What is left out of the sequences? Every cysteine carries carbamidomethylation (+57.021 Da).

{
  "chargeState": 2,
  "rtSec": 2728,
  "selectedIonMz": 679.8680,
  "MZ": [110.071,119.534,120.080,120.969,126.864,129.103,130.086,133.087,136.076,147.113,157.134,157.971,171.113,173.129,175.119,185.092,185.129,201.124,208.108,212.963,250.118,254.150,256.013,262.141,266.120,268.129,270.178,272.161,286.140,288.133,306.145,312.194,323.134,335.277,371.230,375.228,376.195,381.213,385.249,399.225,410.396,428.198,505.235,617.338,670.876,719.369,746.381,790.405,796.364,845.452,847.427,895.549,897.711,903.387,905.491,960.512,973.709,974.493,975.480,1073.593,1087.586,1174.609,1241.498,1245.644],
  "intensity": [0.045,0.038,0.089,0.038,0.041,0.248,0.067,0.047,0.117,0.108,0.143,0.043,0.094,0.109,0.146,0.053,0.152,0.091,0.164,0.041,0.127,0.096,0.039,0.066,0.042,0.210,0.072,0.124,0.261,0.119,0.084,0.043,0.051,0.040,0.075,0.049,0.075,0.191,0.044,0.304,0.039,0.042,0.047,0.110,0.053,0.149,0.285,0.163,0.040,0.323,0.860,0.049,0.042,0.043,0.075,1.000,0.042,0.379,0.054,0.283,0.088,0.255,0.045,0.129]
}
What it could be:
1. [+42.0106]-DKILGATIENSR: high
Monoisotopic mass: 1357.7201 Da
Mass error: +1.0 ppm
Intensity explained: 45%
Backbone bonds with an ion: 8 of 11
Measured neutral mass: 1357.721 Da
Order not shown by the fragments: D1-K2, T7-I8, N10-S11
Marked peaks:
171.113	int LG
175.119	y1
268.129	b2-H2O
286.140	b2
371.230	a3
376.195	y3
381.213	b3-H2O
399.225	b3
505.235	y4
719.369	y6
790.405	y7
847.427	y8
960.512	y9
1073.593	y10

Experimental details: Sample origin: Homo sapiens. Digestion of the proteins employed trypsin. Ions fragmented via HCD.